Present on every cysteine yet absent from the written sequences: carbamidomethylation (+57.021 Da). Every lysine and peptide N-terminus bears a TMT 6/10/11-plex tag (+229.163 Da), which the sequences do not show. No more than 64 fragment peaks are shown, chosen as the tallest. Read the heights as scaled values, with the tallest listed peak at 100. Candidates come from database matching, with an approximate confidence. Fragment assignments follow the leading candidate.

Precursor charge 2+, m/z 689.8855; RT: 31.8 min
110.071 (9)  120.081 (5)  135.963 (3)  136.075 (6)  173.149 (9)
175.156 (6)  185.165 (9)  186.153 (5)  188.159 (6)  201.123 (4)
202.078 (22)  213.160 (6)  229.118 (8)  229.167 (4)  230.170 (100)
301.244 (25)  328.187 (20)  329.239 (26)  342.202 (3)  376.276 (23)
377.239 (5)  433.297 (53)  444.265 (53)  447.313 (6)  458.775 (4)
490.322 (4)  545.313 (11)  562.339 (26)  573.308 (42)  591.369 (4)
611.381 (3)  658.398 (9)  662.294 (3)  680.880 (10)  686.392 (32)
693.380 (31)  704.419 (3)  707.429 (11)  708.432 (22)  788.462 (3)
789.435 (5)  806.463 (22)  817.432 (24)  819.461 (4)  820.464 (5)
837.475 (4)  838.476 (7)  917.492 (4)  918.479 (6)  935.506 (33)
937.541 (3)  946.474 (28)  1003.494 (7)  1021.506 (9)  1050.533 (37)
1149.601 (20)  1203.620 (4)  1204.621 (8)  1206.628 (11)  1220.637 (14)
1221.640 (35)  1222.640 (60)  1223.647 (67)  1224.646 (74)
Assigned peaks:
230.170  cleaved tag
301.244  a(1)
329.239  b(1)
376.276  y(1)
433.297  y(2)
444.265  b(2)
545.313  a(3)
562.339  y(3)
573.308  b(3)
658.398  a(4)
680.880  prec-H2O(2+)
686.392  b(4)
693.380  y(4)
789.435  y(5)-NH3
806.463  y(5)
817.432  b(5)
917.492  y(6)-H2O
918.479  y(6)-NH3
935.506  y(6)
946.474  b(6)
1003.494  b(7)
1050.533  y(7)
Candidates:
#1 VN(+0.98)ELMEGK: 99%
PTMs: deamidation on N2 | Residues whose order the peaks leave open: none

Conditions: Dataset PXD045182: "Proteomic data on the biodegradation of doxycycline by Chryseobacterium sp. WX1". Species sampled: Chryseobacterium sp. P567. Peptides were produced with trypsin as the protease. For these measurements the instrument was Orbitrap Exploris 480 and fragmentation was done by HCD.